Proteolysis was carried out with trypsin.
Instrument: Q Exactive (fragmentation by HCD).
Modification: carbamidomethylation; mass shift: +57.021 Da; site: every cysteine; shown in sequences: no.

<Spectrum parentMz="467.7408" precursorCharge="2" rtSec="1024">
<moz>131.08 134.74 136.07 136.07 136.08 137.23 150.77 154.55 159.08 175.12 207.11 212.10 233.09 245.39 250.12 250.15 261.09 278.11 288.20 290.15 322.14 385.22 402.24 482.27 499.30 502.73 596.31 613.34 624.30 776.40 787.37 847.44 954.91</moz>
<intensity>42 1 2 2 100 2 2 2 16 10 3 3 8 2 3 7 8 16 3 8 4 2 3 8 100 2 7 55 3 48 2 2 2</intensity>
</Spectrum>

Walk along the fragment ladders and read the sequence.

The precursor ion at m/z 467.7408 carries charge 2+, so its neutral mass is 933.467 Da.

The y series is read from the C-terminus and starts from water plus a proton (19.018):
y1 175.12: +156.10 = R
y2 288.20: +113.08 = L/I
y3 402.24: +114.04 = N
y4 499.30: +97.06 = P
y5 613.34: +114.04 = N
y6 776.40: +163.06 = Y
y7 847.44: +71.04 = A
Last y ion to whole peptide (MH+): 87.03 = S

b ions, from the N-terminus, starting at a proton (1.007):
b2 159.08: +158.07 = a gap that could be A + S, or G + T
b3 322.14: +163.06 = Y

Calculated mass 933.467 Da; matched peptide SAYNPNLR. Caveat: nothing in these steps tells L from I.

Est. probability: 99%
Ion assignments: 175.12 [y1], 288.20 [y2], 402.24 [y3], 499.30 [y4], 250.15 [y4 2+], 613.34 [y5], 776.40 [y6], 847.44 [y7], 159.08 [b2], 322.14 [b3], 385.22 [y3-NH3], 482.27 [y4-NH3], 596.31 [y5-NH3], 131.08 [a2], 212.10 [int. NP], 250.12 [int. YN-CO], 278.11 [int. YN], 136.08 [Y immonium]